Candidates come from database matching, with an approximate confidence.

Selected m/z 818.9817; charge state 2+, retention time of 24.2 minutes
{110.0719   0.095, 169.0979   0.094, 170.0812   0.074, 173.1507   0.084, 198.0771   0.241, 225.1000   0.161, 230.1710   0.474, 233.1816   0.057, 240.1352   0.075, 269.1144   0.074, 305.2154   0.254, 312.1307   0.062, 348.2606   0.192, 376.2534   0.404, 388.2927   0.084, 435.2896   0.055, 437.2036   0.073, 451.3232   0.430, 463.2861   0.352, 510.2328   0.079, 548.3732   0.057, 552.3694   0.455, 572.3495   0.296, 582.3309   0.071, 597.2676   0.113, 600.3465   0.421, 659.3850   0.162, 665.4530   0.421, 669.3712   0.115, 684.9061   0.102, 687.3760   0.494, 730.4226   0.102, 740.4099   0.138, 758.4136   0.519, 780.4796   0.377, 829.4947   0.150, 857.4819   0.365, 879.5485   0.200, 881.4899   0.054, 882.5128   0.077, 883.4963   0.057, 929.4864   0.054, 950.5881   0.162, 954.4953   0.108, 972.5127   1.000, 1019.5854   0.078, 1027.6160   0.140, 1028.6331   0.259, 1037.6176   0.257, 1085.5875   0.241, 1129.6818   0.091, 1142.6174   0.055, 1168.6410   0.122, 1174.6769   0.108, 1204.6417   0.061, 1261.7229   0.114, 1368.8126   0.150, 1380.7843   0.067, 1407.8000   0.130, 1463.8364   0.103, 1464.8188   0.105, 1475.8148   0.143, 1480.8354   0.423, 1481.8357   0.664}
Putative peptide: [TMTpro]-ASHSAVDITK[TMTpro] (prob. 0.99)
Modified residues: a TMTpro tag on the N-terminus and a TMTpro tag on K10; Elemental formula: C59[13C]14H123N15[15N]4O22; Calculated mass: 1635.9441 Da; Precursor mass error: +2.9 ppm; Explained intensity: 64%; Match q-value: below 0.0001; Order not fixed by the main ion series: none
Peak identities: 110.0719: Imm-H; 225.1000: internal-SH; 305.2154: tag ion; 312.1307: internal-SHS; 348.2606: a1; 376.2534: b1; 435.2896: a2; 451.3232: y1; 463.2861: b2; 552.3694: y2; 572.3495: a3; 582.3309: b3-H2O; 600.3465: b3; 659.3850: a4; 665.4530: y3; 669.3712: b4-H2O; 687.3760: b4; 730.4226: a5; 740.4099: b5-H2O; 758.4136: b5; 780.4796: y4; 857.4819: b6; 879.5485: y5; 950.5881: y6; 954.4953: b7-H2O; 972.5127: b7; 1037.6176: y7; 1085.5875: b8; 1168.6410: b9-H2O; 1174.6769: y8

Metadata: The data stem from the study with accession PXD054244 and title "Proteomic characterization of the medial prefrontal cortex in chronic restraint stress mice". Derived from Mus musculus. Experimental condition: material: medial prefrontal cortex. Proteins were subjected to digestion with trypsin. The peptides were measured on Orbitrap Fusion Lumos.